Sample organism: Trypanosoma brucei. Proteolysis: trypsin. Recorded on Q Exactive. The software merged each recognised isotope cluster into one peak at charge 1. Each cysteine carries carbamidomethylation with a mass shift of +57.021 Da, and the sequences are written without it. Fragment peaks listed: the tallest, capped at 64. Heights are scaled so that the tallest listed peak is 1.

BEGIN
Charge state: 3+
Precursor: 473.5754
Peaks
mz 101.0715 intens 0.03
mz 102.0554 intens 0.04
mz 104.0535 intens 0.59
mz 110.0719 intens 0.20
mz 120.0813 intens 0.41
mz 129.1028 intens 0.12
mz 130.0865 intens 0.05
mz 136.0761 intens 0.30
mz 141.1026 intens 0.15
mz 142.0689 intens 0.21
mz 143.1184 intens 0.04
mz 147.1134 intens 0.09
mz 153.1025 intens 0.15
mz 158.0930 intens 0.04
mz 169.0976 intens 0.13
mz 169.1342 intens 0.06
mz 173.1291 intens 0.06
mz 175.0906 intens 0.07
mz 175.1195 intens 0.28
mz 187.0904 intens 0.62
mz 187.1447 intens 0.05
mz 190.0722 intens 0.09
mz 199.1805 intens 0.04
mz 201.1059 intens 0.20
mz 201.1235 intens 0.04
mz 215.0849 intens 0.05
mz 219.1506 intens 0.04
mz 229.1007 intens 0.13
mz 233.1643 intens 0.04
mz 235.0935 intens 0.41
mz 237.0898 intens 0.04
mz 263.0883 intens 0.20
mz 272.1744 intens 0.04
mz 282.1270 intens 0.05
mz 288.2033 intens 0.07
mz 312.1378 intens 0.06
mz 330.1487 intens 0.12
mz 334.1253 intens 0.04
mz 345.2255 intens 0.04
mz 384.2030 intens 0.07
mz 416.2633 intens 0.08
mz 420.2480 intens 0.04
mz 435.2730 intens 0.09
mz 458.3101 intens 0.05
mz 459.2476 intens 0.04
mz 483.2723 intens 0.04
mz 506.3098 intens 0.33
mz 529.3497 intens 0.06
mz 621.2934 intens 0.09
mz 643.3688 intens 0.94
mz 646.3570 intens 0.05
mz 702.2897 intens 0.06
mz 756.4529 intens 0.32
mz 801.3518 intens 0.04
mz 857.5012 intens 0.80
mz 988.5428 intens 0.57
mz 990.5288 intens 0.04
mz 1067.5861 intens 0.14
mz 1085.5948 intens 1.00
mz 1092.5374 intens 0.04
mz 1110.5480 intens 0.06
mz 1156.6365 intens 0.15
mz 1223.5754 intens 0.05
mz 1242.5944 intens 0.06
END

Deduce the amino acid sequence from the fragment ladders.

Neutral precursor mass: 1417.704 Da, from m/z 473.5754 at charge 3+.

Beginning at water plus a proton (19.018), read the y ions from the C-terminus:
y1 175.1195: +156.1017 = R
y3 435.2730: +260.1535 = a gap (could be F + L/I, in either order)
y4 506.3098: +71.0368 = A
y5 643.3688: +137.0590 = H
y6 756.4529: +113.0841 = L/I
y7 857.5012: +101.0483 = T
y8 988.5428: +131.0416 = M
y9 1085.5948: +97.0520 = P
y10 1156.6365: +71.0417 = A
What remains between the final y ion and the whole peptide (MH+)? 262.08 = a gap (could be D + M(+15.99), or M + M, in either order)

Series: b; read from: N-terminus; start: a proton (1.007):
b2 263.0883: +262.0810 = a gap (could be D + F, or D + M(+15.99), or M + M, in either order)
b3 334.1253: +71.0370 = A

Putting the steps together: <262.0810>APMTLHA<260.1535>R. This is not a full sequence. Any L could be I.

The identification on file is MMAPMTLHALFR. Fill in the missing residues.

262.0810 = MM (calculated 262.081)
260.1535 = LF (calculated 260.152)
Peptide mass: 1417.703 Da (calculated).

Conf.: confident, 98%
Labelled peaks:
imm M 104.0535
imm H 110.0719
imm F 120.0813
AP-CO internal 141.1026
y1-NH3 158.0930
AP internal 169.0976
y1 175.1195
PM-CO internal 201.1059
PM internal 229.1007
a2 235.0935
b2 263.0883
PMT-H2O internal 312.1378
PMT internal 330.1487
b3 334.1253
y7-H2O 2+ 420.2480
y3 435.2730
y4 506.3098
y5 643.3688
y6 756.4529
y7 857.5012
y8 988.5428
y9-H2O 1067.5861
y9 1085.5948
y10 1156.6365